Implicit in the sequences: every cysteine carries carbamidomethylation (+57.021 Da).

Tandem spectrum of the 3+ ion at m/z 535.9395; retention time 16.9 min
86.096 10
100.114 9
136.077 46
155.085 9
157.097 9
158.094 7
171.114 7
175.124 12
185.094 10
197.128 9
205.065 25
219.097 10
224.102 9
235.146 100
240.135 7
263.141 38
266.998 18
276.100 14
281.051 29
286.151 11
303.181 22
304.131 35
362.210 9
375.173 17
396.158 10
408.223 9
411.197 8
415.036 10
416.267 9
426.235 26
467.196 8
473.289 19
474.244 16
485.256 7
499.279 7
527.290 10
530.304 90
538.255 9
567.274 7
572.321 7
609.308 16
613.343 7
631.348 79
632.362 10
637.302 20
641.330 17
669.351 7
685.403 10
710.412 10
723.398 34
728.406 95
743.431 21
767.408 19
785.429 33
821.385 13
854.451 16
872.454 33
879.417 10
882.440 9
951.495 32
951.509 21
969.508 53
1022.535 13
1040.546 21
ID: VYVGM(+15.99)APSGPTGGLGAR
Est. probability: 99%
PTMs: oxidation on M5
Calculated mass: 1604.7981 Da
Matched intensity: 73%
Bond coverage: 12 of 16
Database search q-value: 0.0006
Precursor neutral mass: 1604.797 Da
Interpreted peaks: imm. L/I at 86.096, imm. Y at 136.077, internal VG at 157.097, y1-NH3 at 158.094, internal GL at 171.114, internal GM(+15.99) at 205.065, a2 at 235.146, b2 at 263.141, internal GM(+15.99)A at 276.100, y3-NH3 at 286.151, y3 at 303.181, internal VGM(+15.99) at 304.131, b3 at 362.210, internal VGM(+15.99)A at 375.173, y4 at 416.267, internal PTGGL at 426.235, internal YVGM(+15.99) at 467.196, y5 at 473.289, y11++ at 485.256, y6 at 530.304, a6 at 609.308, y7-H2O at 613.343, y7 at 631.348, b6 at 637.302, y8 at 728.406, y9-H2O at 767.408, y9 at 785.429, b8 at 821.385, y10-H2O at 854.451, y10 at 872.454, y11-H2O at 951.495, y11 at 969.508, y12-H2O at 1022.535, y12 at 1040.546

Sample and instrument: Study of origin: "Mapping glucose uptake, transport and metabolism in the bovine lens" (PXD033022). Sample source (organism): Bos taurus. Proteins were proteolysed with trypsin. Instrument = TripleTOF 5600.